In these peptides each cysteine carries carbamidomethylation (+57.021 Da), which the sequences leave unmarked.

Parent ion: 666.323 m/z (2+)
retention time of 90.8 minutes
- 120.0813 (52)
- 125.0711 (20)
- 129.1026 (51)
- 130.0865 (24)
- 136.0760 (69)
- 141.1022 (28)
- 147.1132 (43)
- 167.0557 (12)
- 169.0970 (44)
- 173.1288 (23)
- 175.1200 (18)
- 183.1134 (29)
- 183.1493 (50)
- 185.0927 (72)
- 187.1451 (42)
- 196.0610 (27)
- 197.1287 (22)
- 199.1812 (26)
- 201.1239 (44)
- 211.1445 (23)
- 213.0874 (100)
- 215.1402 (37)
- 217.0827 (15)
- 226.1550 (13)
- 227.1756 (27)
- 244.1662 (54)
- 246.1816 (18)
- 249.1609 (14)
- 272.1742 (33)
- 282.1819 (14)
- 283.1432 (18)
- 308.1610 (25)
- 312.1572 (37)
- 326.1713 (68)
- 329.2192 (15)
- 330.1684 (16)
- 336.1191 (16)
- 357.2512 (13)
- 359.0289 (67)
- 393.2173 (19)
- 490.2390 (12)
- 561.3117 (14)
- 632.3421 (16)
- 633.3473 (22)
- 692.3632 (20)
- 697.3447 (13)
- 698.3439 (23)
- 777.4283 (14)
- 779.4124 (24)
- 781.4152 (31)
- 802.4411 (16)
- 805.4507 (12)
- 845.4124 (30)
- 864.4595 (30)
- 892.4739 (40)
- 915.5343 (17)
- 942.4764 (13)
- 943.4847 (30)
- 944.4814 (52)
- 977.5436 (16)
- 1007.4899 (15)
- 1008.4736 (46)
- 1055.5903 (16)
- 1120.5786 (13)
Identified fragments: y1 +K 147.1132, y2 +V 246.1816, y3 +M[Oxidation] 393.2173, b2 +DP 213.0874, b3 +I 326.1713, y1-H2O 129.1026, y1-NH3 130.0865, y3-CH4SO 329.2192, y5-CH4SO 561.3117, y6-CH4SO 632.3421, y7-CH4SO 779.4124, y8-CH4SO 942.4764, b3-H2O 308.1610, a2 185.0927, imm. F 120.0813, imm. Y 136.0760
Matches:
#1 DPIYFATMM[Oxidation]VK (prob. 85%)
#2 DPIYFATM[Oxidation]MVK (prob. 15%)
These differ only in where the modification sits.
Modifications: oxidation on M9; Formula: C61H94N12O17S2; Cleavages seen: 5 of 10; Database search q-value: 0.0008; Observed mass: 1330.631 Da; Order not shown by the fragments: D1-P2, Y4-M8

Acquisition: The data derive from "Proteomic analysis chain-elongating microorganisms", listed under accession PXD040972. Conditions of this sample: organism: Clostridium kluyveri-dominated enrichment culture; material: cell pellet; medium: mineral medium. The digest was prepared with trypsin. Run on Q Exactive, fragmented with HCD.